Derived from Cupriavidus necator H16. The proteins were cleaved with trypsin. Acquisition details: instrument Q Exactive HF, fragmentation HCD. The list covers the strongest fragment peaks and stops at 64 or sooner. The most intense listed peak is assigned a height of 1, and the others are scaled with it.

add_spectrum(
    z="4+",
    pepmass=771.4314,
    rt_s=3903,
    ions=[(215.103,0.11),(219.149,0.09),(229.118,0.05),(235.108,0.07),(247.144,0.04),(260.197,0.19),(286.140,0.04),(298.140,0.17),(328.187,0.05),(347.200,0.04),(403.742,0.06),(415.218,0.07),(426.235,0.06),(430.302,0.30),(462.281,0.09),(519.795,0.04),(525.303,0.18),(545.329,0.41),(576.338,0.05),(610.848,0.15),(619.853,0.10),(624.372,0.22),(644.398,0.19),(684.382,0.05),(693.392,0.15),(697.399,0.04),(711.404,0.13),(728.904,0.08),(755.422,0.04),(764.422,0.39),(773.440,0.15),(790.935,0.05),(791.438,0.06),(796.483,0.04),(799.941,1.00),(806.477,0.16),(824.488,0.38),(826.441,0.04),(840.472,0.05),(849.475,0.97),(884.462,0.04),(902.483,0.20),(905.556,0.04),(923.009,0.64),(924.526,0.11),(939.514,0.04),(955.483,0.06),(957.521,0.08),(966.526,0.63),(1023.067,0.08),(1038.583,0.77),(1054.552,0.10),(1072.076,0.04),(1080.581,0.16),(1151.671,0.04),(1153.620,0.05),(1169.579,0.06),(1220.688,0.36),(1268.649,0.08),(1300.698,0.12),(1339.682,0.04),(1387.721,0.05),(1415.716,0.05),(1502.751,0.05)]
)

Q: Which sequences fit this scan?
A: {"VPTINVSLVDLSFVAARPTTVEEVN(+0.98)GILK": 0.95}

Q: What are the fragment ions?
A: 215.10 (int. VD), 219.15 (int. FV-CO), 229.12 (int. DL), 235.11 (int. SF), 247.14 (int. FV), 260.20 (y_2), 286.14 (int. N(+0.98)GI), 328.19 (int. LVD), 415.22 (int. SLVD), 426.24 (int. PTIN), 430.30 (y_4), 525.30 (b_5), 545.33 (y_5), 624.37 (b_6), 644.40 (y_6), 693.39 (b_7-H2O), 711.40 (b_7), 728.90 (y_13^2), 764.42 (y_14^2), 773.44 (y_7), 790.94 (y_15-H2O^2), 791.44 (y_22^3), 799.94 (y_15^2), 806.48 (b_8-H2O), 824.49 (b_8), 840.47 (y_16-H2O^2), 849.48 (y_16^2), 902.48 (y_8), 923.01 (y_17^2), 957.52 (y_18-H2O^2), 966.53 (y_18^2), 1023.07 (y_19^2), 1038.58 (b_10), 1072.08 (y_20-NH3^2), 1080.58 (y_20^2), 1151.67 (b_11), 1220.69 (b_12-H2O), 1300.70 (y_12)

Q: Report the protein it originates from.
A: Glyceraldehyde-3-phosphate dehydrogenase, chromosomal (cbbGC, P50321), residues 237 to 265; number of other genes with the same peptide: 1.

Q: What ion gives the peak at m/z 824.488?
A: m/z 824.488 is due to b_8, that is, the first 8 residues (VPTINVSL), charge 1+.